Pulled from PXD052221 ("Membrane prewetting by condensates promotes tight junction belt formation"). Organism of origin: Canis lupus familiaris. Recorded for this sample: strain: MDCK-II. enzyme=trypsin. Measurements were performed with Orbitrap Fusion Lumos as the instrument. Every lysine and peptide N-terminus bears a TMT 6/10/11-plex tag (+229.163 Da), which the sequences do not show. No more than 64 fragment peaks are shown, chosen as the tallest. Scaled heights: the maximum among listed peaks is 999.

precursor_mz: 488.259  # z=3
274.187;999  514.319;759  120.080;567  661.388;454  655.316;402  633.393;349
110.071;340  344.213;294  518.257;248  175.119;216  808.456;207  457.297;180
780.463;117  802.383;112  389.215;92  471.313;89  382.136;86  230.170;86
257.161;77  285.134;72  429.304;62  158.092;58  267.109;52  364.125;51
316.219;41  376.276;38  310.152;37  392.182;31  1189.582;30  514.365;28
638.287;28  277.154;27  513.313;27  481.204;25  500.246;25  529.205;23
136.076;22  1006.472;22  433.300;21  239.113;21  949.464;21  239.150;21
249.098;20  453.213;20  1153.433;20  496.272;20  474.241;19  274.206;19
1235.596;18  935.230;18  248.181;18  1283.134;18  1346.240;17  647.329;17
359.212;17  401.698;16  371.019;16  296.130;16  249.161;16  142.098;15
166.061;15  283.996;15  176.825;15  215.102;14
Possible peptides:
* NLGFFHEDVR (99%)
PTMs: only the fixed ones
Elemental formula: C64[13C]4H100N17[15N]O18
Explained intensity: 90%
Source protein: KIAA1217 (KIAA1217, A0A8P0S9T5)
Protein positions: 1239-1248
Organism: Canis lupus
Peak labels:
274.187;999 [y2]  514.319;759 [b3]  120.080;567 [Imm-F]  661.388;454 [b4]  655.316;402 [y5]  633.393;349 [a4]
110.071;340 [Imm-H]  344.213;294 [b1]  518.257;248 [y4]  175.119;216 [y1]  808.456;207 [b5]  457.297;180 [b2]
780.463;117 [a5]  802.383;112 [y6]  389.215;92 [y3]  471.313;89 [unassigned]  382.136;86 [int(HED)]  230.170;86 [cleaved tag]
257.161;77 [y2-NH3]  285.134;72 [int(FH)]  429.304;62 [a2]  158.092;58 [y1-NH3]  267.109;52 [int(HE)]  364.125;51 [int(HED-H2O)]
316.219;41 [a1]  376.276;38 [unassigned]  310.152;37 [unassigned]  392.182;31 [unassigned]  1189.582;30 [b8]  514.365;28 [unassigned]
638.287;28 [y5-NH3]  277.154;27 [unassigned]  513.313;27 [unassigned]  481.204;25 [int(HEDV)]  500.246;25 [y4-H2O]  529.205;23 [int(FHED)]
136.076;22 [unassigned]  1006.472;22 [y8]  433.300;21 [unassigned]  239.113;21 [int(HE-CO)]  949.464;21 [unassigned]  239.150;21 [unassigned]
249.098;20 [int(HE-H2O)]  453.213;20 [unassigned]  1153.433;20 [unassigned]  496.272;20 [unassigned]  474.241;19 [unassigned]  274.206;19 [unassigned]
1235.596;18 [unassigned]  935.230;18 [unassigned]  248.181;18 [unassigned]  1283.134;18 [unassigned]  1346.240;17 [unassigned]  647.329;17 [unassigned]
359.212;17 [unassigned]  401.698;16 [y6++]  371.019;16 [unassigned]  296.130;16 [unassigned]  249.161;16 [unassigned]  142.098;15 [unassigned]
166.061;15 [unassigned]  283.996;15 [unassigned]  176.825;15 [unassigned]  215.102;14 [int(DV)]